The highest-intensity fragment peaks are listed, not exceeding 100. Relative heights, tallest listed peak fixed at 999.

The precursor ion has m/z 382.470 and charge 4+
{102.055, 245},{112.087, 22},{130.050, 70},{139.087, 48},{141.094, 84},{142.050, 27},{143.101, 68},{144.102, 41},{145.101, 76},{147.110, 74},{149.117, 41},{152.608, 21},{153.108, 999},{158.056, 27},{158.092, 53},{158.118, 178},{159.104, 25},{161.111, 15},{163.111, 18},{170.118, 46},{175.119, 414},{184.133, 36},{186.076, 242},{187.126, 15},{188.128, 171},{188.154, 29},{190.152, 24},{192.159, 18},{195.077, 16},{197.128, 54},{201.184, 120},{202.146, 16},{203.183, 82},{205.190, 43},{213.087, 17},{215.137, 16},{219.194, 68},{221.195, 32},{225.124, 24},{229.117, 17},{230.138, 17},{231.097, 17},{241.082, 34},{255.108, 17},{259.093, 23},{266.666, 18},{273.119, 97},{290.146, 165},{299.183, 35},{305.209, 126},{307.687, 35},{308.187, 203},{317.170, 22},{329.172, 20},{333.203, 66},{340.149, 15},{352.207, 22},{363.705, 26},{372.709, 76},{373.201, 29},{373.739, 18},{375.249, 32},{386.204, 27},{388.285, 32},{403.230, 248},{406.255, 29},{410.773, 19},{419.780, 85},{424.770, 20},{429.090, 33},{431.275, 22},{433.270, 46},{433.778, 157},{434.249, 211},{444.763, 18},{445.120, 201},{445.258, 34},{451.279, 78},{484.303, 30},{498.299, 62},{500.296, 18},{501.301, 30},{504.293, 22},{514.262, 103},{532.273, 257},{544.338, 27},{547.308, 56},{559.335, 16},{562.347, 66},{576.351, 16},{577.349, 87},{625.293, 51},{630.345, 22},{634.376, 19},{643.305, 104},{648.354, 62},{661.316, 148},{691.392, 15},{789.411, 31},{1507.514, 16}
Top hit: [iTRAQ8plex]-EK[iTRAQ8plex]EELDR - 0.50; alternatively [iTRAQ8plex]-EK[iTRAQ8plex]EEIDR - 0.50
Observed mass: 1525.851 Da
Identified fragments, assuming the first: 175.119 = y1, 290.146 = y2, 403.230 = y3, 532.273 = y4, 661.316 = y5, 547.308 = y6++, 433.778 = b2++, 498.299 = b3++, 158.092 = y1-NH3, 273.119 = y2-NH3, 386.204 = y3-NH3, 514.262 = y4-H2O, 643.305 = y5-H2O, 691.392 = internal K[iTRAQ8plex]EE, 102.055 = imm(E), 112.087 = imm(R-NH3), 305.209 = whole tag

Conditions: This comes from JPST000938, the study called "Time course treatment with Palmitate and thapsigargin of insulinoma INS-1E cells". Material from Rattus rattus was analysed. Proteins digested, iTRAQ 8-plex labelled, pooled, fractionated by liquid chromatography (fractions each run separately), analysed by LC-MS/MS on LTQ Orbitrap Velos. Experimental condition: material: INS-1E insulinoma cells; strain: INS-1E. Enzyme: trypsin. The instrument was LTQ Orbitrap Velos, and the fragmentation method was HCD.